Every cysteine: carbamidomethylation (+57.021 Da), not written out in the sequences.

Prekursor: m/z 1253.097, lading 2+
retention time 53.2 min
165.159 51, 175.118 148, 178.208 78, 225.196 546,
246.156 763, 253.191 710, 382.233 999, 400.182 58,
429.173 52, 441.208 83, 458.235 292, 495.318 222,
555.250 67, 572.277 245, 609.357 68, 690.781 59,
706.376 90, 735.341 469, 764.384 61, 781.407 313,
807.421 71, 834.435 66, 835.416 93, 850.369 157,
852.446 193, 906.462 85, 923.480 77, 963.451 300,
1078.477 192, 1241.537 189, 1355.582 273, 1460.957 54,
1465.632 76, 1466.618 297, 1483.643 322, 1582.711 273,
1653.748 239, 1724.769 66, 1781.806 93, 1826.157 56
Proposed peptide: [Delta:H(2)C(2)]-LLEINDGAAVQNYDLDYNPDAR
Confidence in the match: fairly high
Calculated mass: 2504.1819 Da
Intensity explained: 95%
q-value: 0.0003
Species: Flavobacterium johnsoniae
Precursor neutral mass: 2504.179 Da
Order taken from the database: L1-L2, P19-D20
Ions assigned: y1 at 175.118; a2 at 225.196; y2 at 246.156; b2 at 253.191; b3 at 382.233; internal INDG at 400.182; y4-NH3 at 441.208; y4 at 458.235; b4 at 495.318; y5-NH3 at 555.250; y5 at 572.277; b5 at 609.357; b6-H2O at 706.376; y6 at 735.341; b7-NH3 at 764.384; b7 at 781.407; b8-H2O at 834.435; b8-NH3 at 835.416; y7 at 850.369; b8 at 852.446; b9-NH3 at 906.462; b9 at 923.480; y8 at 963.451; y9 at 1078.477; y10 at 1241.537; y11 at 1355.582; y12-H2O at 1465.632; y12-NH3 at 1466.618; y12 at 1483.643; y13 at 1582.711; y14 at 1653.748; y15 at 1724.769; y16 at 1781.806

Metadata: Species: Flavobacterium johnsoniae UW101. Recorded for this sample: strain: UW101; extract: SDS-PAGE gel bands, trypsin digest. Proteins were proteolysed with trypsin. Analysis was carried out on Orbitrap Fusion Lumos.